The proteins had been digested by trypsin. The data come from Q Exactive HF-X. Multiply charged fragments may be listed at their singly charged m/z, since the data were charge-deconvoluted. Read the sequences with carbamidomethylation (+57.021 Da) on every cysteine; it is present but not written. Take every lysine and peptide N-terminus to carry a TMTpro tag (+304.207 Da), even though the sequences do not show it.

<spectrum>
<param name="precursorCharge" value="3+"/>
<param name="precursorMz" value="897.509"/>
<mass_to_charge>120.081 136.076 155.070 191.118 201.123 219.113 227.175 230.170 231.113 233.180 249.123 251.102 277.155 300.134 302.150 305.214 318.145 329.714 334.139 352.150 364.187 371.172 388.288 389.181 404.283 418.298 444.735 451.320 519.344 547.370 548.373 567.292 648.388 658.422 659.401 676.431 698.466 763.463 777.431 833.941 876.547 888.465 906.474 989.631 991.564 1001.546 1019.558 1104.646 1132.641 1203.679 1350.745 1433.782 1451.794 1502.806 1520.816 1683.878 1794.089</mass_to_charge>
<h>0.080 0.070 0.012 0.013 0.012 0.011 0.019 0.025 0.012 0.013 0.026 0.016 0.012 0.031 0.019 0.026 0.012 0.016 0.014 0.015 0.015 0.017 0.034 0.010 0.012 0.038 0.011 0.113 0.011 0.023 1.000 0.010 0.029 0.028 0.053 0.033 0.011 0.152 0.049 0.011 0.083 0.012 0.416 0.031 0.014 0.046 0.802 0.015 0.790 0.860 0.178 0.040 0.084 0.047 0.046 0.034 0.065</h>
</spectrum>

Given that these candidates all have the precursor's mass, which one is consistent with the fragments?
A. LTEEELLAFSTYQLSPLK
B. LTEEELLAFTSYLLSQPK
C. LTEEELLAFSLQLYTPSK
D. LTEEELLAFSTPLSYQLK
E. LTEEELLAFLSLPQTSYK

LTEEELLAFTSYLLSQPK, option B. The b and y ion matches total 11 for A, 16 for B, 10 for C, 10 for D and 10 for E.

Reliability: very high, 99%
Assignments: imm. F at 120.081 | imm. Y at 136.076 | int. AF-CO at 191.118 | int. LS at 201.123 | int. AF at 219.113 | int. LL at 227.175 | int. FT-H2O at 231.113 | int. FT at 249.123 | int. SY at 251.102 | int. YL at 277.155 | cleaved tag at 305.214 | int. TSY-H2O at 334.139 | int. TSY at 352.150 | int. SYL at 364.187 | b1 at 418.298 | y1 at 451.320 | b2 at 519.344 | y2 at 548.373 | b3 at 648.388 | y3-H2O at 658.422 | y3-NH3 at 659.401 | y3 at 676.431 | y4 at 763.463 | b4 at 777.431 | y5 at 876.547 | b5-H2O at 888.465 | b5 at 906.474 | y6 at 989.631 | a6 at 991.564 | b6-H2O at 1001.546 | b6 at 1019.558 | a7 at 1104.646 | b7 at 1132.641 | b8 at 1203.679 | b9 at 1350.745 | b10-H2O at 1433.782 | b10 at 1451.794 | b11-H2O at 1520.816 | b12-H2O at 1683.878